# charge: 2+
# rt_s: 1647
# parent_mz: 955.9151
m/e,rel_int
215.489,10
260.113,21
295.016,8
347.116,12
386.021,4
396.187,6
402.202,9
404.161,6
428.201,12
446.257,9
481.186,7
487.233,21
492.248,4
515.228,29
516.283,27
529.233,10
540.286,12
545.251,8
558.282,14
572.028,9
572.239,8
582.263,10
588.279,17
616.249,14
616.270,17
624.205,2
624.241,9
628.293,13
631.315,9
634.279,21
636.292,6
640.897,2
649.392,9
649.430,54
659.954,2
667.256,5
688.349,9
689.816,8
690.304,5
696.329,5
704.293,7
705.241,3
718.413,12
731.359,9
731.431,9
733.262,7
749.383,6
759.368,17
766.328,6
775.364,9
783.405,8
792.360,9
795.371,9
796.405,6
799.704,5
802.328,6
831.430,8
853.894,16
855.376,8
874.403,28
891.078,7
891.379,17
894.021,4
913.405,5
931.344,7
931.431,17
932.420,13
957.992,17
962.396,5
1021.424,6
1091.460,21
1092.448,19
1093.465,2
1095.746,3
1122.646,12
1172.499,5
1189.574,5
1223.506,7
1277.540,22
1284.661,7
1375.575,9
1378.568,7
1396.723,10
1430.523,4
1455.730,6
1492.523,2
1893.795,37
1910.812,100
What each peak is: 516.283: y5, 631.315: y6, 688.349: y7, 759.368: y8, 874.403: y9, 931.431: y10, 1091.460: y11, 1277.540: y12, 1378.568: y13, 634.279: b7, 1223.506: b12, 913.405: y10-H2O, 515.228: b6-H2O, 616.270: b7-H2O, 962.396: b9-H2O, 1910.812: parent
Best candidate: AMGSSVTWC[Carbamidomethyl]GDAGDAQAAR, 0.99
Modifications: carbamidomethylation on C9 | Monoisotopic mass: 1909.8047 Da | Precursor error: +5.7 ppm | Share of listed intensity explained: 33% | Bonds covered: 9 of 18 | From protein: 3-hydroxyisobutyrate dehydrogenase (CHLRE_14g630859v5, A0A2K3CYQ5) | Location: 242-260 | Measured neutral mass: 1909.816 Da

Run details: The proteins had been digested by trypsin. Analysis was carried out on Q Exactive.